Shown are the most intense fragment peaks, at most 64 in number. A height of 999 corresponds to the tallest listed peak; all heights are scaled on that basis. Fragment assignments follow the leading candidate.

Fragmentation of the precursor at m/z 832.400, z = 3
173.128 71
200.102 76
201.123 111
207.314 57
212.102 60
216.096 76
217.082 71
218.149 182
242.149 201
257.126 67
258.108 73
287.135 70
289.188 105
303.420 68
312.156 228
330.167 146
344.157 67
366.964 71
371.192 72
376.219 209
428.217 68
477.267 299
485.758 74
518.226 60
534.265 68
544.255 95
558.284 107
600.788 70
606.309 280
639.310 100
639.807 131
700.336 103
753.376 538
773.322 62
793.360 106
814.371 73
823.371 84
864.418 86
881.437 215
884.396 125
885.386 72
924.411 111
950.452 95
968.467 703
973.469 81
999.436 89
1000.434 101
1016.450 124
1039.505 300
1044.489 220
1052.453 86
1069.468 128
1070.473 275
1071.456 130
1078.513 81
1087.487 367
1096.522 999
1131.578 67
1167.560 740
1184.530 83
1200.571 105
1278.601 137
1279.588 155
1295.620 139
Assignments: 218.149 y2+ +AK; 289.188 y3+ +A; 376.219 y4+ +S; 477.267 y5+ +T; 606.309 y6+ +E; 753.376 y7+ +F; 881.437 y8+ +Q; 968.467 y9+ +S; 1039.505 y10+ +A; 1096.522 y11+ +G; 1167.560 y12+ +A; 1295.620 y13+ +Q; 201.123 b2+ +LS; 330.167 b3+ +E; 1016.450 b9+; 1087.487 b10+ +A; 544.255 b10++; 1200.571 b11+ +L; 600.788 b11++; 700.336 b13++ +QA; 864.418 y8-NH3+; 950.452 y9-H2O+; 1078.513 y11-H2O+; 1278.601 y13-NH3+; 639.310 y13-H2O++; 639.807 y13-NH3++; 312.156 b3-H2O+; 884.396 b8-NH3+; 999.436 b9-NH3+; 1069.468 b10-H2O+; 1070.473 b10-NH3+; 173.128 a2+; 200.102 internal QA; 216.096 internal SQ; 217.082 internal SE; 242.149 internal LQ; 257.126 internal QAG; 258.108 internal ADA; 287.135 internal ASQ; 344.157 internal DR[Deamidated]A; 371.192 internal ADAL; 1000.434 b9-NH3+ 13C
ID: LSELDDR[Deamidated]ADALQAGASQFETSAAK [0.90]
Modified residues: citrullination on R7
Chemical formula: C104H167N29O42
Monoisotopic mass: 2494.1823 Da
Backbone bonds with an ion: 16 of 23
Observed mass: 2494.178 Da

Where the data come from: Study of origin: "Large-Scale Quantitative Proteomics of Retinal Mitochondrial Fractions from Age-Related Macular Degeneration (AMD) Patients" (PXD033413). The sample was taken from Homo sapiens. Sample conditions: material: retinal pigment epithelium, organelle-enriched fraction; clinical group: early AMD (Minnesota Grading System stage 2). Proteins were proteolysed with trypsin. The instrument in this experiment was Orbitrap Fusion Lumos.